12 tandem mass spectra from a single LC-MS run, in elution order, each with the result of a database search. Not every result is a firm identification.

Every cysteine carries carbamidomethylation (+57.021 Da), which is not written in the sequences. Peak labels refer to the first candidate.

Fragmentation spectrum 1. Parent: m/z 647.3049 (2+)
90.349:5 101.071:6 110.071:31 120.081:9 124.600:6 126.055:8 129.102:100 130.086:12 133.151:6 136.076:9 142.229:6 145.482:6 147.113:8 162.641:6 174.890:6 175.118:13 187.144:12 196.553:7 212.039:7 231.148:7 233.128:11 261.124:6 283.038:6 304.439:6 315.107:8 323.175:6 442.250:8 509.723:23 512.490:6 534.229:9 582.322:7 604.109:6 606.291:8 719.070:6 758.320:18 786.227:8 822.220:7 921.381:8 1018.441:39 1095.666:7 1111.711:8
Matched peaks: 147.113 is y1 | 758.320 is y7 | 921.381 is y8 | 1018.441 is y9 | 509.723 is y9 2+ | 129.102 is y1-H2O | 130.086 is y1-NH3 | 110.071 is H immonium | 120.081 is F immonium | 136.076 is Y immonium
Interpretation: KFPYCDGAHAK
Probability: 90%
Mass error: -1.5 ppm
Backbone bonds with an ion: 4 of 10
Protein match: Zgc:110843 (CISD1, A0A671YGE4)
Measured neutral mass: 1292.595 Da

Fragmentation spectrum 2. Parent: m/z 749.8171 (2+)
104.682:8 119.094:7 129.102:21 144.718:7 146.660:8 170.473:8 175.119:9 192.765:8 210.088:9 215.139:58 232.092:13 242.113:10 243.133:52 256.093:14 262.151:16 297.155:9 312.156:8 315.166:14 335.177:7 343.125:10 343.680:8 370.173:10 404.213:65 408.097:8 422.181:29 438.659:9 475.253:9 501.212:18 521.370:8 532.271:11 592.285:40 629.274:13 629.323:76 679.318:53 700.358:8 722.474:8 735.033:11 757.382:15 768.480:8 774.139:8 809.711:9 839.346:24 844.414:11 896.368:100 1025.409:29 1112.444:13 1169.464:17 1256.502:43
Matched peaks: 175.119 is y1 | 262.151 is y2 | 422.181 is y3 | 592.285 is y5 | 679.318 is y6 | 839.346 is y7 | 896.368 is y8 | 1025.409 is y9 | 1112.444 is y10 | 1169.464 is y11 | 1256.502 is y12 | 243.133 is b2 | 312.156 is b3-H2O | 215.139 is a2 | 232.092 is internal SGS
Interpretation: LESGSEGCSGICSR
Probability: 99%
Mass error: +0.6 ppm
Backbone bonds with an ion: 11 of 13
Protein match: Elastin microfibril interfacer 1b (emilin1a, A0A671VRH8)
Measured neutral mass: 1497.620 Da

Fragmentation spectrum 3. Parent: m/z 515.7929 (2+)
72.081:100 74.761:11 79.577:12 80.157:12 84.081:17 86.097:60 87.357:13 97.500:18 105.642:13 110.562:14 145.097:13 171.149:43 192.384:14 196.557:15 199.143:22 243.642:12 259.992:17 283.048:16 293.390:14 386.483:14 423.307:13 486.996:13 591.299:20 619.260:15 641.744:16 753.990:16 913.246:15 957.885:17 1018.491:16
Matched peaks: 591.299 is y5 | 199.143 is b2 | 171.149 is a2 | 72.081 is V immonium | 84.081 is K-NH3 immonium | 86.097 is L/I immonium
Interpretation: VVLQSDLEK
Probability: 90%
Mass error: +0.6 ppm
Backbone bonds with an ion: 2 of 8
Protein match: Triokinase/FMN cyclase (TKFC, A0A671VJH6)
Measured neutral mass: 1029.571 Da

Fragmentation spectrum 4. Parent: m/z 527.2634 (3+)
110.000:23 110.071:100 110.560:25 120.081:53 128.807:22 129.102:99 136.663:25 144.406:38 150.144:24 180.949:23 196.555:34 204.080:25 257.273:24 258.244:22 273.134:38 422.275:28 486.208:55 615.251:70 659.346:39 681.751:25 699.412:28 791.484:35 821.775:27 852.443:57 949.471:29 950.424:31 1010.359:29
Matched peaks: 422.275 is y3 | 852.443 is y7 | 486.208 is b4 | 615.251 is b5 | 129.102 is y1-H2O | 273.134 is a2 | 110.071 is H immonium | 120.081 is F immonium
Interpretation: HYNAELESVDFKK
Probability: 90%
Mass error: +0.3 ppm
Backbone bonds with an ion: 4 of 12
Protein match: Serpin B6 (LOC115569725, A0A671Z2S5)
Measured neutral mass: 1578.768 Da

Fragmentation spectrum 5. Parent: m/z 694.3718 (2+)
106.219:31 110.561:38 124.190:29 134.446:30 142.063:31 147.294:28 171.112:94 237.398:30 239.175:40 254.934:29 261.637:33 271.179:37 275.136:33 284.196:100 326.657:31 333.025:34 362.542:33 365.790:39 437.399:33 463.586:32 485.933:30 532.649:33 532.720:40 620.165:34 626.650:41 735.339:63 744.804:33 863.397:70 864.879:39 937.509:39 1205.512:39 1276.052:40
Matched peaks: 735.339 is y6 | 863.397 is y7 | 171.112 is b2 | 284.196 is b3
Interpretation: VALLQQSQNQMK
Probability: 90%
Mass error: +0.1 ppm
Backbone bonds with an ion: 4 of 11
Protein match: Moesin a (MSN, A0A671WQX7)
Measured neutral mass: 1386.729 Da

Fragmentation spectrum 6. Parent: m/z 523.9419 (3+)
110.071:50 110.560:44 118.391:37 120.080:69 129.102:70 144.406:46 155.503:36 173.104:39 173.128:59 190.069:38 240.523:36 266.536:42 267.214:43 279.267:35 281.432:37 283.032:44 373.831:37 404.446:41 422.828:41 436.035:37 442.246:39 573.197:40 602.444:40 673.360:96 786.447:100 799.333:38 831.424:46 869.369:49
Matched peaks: 673.360 is b6 | 110.071 is H immonium
Interpretation: KAWSTVSHAAGEGIR
Probability: 60%
Measured neutral mass: 1568.804 Da

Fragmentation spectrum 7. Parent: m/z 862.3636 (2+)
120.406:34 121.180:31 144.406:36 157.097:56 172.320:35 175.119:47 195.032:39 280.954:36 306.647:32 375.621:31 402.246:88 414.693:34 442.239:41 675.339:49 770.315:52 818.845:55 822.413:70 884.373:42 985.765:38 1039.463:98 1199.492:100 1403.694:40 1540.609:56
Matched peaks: 175.119 is y1 | 402.246 is y3 | 675.339 is y6 | 822.413 is y7 | 1039.463 is y9 | 1199.492 is y10 | 770.315 is y14 2+ | 818.845 is y15 2+ | 157.097 is a2
Interpretation: SPGPADCGCFGTDLNR
Probability: 99%
Mass error: +2.1 ppm
Backbone bonds with an ion: 8 of 15
Protein match: Carboxypeptidase O (CPO, A0A671Z0A3)
Measured neutral mass: 1722.713 Da

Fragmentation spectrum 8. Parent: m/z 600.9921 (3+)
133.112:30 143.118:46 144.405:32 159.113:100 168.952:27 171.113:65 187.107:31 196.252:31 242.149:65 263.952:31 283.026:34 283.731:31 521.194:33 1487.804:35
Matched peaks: 159.113 is y3 2+ | 187.107 is b2
Interpretation: SVDIPEQIQLHSHLGK
Probability: 60%
Measured neutral mass: 1799.954 Da

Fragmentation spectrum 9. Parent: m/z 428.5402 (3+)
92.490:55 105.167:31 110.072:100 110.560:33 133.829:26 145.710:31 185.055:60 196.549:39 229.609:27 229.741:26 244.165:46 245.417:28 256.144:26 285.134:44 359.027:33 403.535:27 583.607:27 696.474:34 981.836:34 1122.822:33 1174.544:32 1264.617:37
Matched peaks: 285.134 is y4 2+ | 110.072 is H immonium
Interpretation: VWDGTRCPHR
Probability: 60%
Measured neutral mass: 1282.599 Da

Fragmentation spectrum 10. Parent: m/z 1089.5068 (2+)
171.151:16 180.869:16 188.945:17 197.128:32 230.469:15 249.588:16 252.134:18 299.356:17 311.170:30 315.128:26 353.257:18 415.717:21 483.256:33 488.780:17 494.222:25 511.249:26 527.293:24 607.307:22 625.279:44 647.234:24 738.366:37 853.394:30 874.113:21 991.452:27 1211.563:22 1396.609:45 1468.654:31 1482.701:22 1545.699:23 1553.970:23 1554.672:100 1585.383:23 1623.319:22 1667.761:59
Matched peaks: 625.279 is y5 | 738.366 is y6 | 853.394 is y7 | 1396.609 is y12 | 1554.672 is y14 | 1667.761 is y15 | 315.128 is b3 | 511.249 is b5 | 494.222 is b5-NH3 | 607.307 is b6-NH3 | 483.256 is a5 | 197.128 is internal PV | 311.170 is internal NPV
Interpretation: AENPVISADAEEVDLTDFDK
Probability: 90%
Mass error: -1.0 ppm
Backbone bonds with an ion: 7 of 19
Protein match: DnaJ homolog subfamily A member 2 (DNAJA2, A0A671VM37)
Measured neutral mass: 2176.999 Da

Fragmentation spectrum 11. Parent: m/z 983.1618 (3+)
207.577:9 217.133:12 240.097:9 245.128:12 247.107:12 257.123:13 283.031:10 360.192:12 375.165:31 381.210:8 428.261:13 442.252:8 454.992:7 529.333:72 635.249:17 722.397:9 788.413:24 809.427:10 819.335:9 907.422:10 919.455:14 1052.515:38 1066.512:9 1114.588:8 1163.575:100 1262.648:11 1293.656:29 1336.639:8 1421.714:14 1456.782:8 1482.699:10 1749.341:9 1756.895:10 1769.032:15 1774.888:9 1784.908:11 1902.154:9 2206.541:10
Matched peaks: 529.333 is y5 | 788.413 is y8 | 919.455 is y9 | 1066.512 is y10 | 1163.575 is y11 | 1262.648 is y12 | 428.261 is b4 | 722.397 is b6 | 809.427 is b7 | 1052.515 is b9 | 1293.656 is b11 | 1421.714 is b12 | 1784.908 is b15 | 1756.895 is a15 | 217.133 is internal PF-CO | 245.128 is internal PF | 257.123 is internal QQ | 635.249 is internal PFMGSD
Interpretation: RGTLFFSNEIQQYTVPFMGSDPSVVK
Probability: 90%
Mass error: +1.7 ppm
Backbone bonds with an ion: 12 of 25
Protein match: Saccharopine dehydrogenase-like oxidoreductase (SCCPDH, A0A671UW85)
Measured neutral mass: 2946.464 Da

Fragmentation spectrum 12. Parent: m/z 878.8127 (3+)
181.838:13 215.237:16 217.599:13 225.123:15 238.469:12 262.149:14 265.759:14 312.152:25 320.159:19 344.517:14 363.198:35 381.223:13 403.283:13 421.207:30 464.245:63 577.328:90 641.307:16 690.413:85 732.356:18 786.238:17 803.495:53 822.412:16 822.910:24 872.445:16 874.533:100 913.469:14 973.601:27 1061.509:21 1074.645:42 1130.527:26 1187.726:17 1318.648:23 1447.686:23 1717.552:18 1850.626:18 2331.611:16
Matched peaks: 262.149 is y2 | 363.198 is y3 | 464.245 is y4 | 577.328 is y5 | 690.413 is y6 | 803.495 is y7 | 874.533 is y8 | 973.601 is y9 | 1074.645 is y10 | 1187.726 is y11 | 320.159 is b3 | 421.207 is b4 | 732.356 is b7 | 1061.509 is b10 | 1318.648 is b13 | 1447.686 is b14 | 1130.527 is b11-H2O | 312.152 is internal PDV
Interpretation: VGYTPDVLTDSVAELTVALLLTTSR
Probability: 99%
Mass error: -0.0 ppm
Backbone bonds with an ion: 15 of 24
Protein match: Glyoxylate reductase/hydroxypyruvate reductase (grhprb, A0A671UDP4)
Measured neutral mass: 2633.416 Da

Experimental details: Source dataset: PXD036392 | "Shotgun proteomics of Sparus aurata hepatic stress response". The sample material stems from Sparus aurata. Recorded for this sample: material: liver; trial: net handling; time: 45 days. Peptides were generated by digestion with trypsin. Measurements were performed with Q Exactive as the instrument.